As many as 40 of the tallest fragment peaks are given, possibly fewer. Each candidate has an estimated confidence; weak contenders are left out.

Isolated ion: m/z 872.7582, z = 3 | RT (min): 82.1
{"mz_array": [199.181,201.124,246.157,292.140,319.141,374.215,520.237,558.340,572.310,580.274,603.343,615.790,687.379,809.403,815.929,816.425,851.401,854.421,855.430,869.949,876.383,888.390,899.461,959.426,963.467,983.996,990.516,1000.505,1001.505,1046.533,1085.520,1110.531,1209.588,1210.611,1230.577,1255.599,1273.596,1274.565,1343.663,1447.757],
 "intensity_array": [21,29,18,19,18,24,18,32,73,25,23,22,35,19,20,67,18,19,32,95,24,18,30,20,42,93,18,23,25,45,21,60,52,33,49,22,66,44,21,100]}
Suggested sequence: SISDKQQWDAAIYFM[Oxidation]EEALQAR
Confidence: 99%
PTMs: oxidation on M15; Elemental formula: C115H174N30O38S; Theoretical neutral mass: 2615.2326 Da; Precursor mass error: +7.7 ppm; Matched intensity: 43%; Backbone bonds with an ion: 11 of 21; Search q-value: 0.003; Protein match: Dynamin-like GTPase OPA1, mitochondrial (OPA1, O60313); Residues: 734-755; Precursor neutral mass: 2615.253 Da; Order taken from the database: S1-I2, S3-A10, A18-L19, A21-R22
Annotated peaks: 201.124 -> b2 | 246.157 -> y2 | 374.215 -> y3 | 558.340 -> y5 | 580.274 -> b10^2 | 615.790 -> b11^2 | 687.379 -> y6 | 816.425 -> y7 | 899.461 -> y8-64 | 963.467 -> y8 | 1046.533 -> y9-64 | 1110.531 -> y9 | 1209.588 -> y10-64 | 1230.577 -> b11 | 1273.596 -> y10 | 1343.663 -> b12

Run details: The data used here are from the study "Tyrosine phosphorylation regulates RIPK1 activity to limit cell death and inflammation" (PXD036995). The sample derives from Homo sapiens. The sample was digested using trypsin. Setup: Orbitrap Fusion, HCD.